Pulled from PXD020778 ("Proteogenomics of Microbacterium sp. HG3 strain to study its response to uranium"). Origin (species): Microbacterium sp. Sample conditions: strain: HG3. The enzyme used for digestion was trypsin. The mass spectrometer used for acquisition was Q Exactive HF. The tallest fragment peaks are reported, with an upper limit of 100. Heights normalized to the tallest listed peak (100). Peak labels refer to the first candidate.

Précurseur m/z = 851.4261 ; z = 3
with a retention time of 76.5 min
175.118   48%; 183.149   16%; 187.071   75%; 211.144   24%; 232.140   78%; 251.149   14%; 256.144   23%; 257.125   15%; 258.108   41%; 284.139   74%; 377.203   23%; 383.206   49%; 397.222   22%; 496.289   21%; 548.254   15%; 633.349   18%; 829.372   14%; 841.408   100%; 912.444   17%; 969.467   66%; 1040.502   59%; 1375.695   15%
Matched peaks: 377.203 y3; 841.408 y7; 912.444 y8; 969.467 y9; 1040.502 y10; 211.144 b2; 397.222 b3; 496.289 b4; 633.349 b5; 1375.695 b13; 183.149 a2; 187.071 GE internal; 251.149 HL internal; 256.144 PW-CO internal; 284.139 PW internal; 383.206 PWV internal
Likeliest peptide: IPWVHLDIAGSGEHAGAPYGFTEK
Match probability: 0.90
Modifications: none
Formula: C118H170N30O34
Intensity explained: 74%
Residues whose order the peaks leave open: I1-P2, L6-E13, P18-F21, T22-K24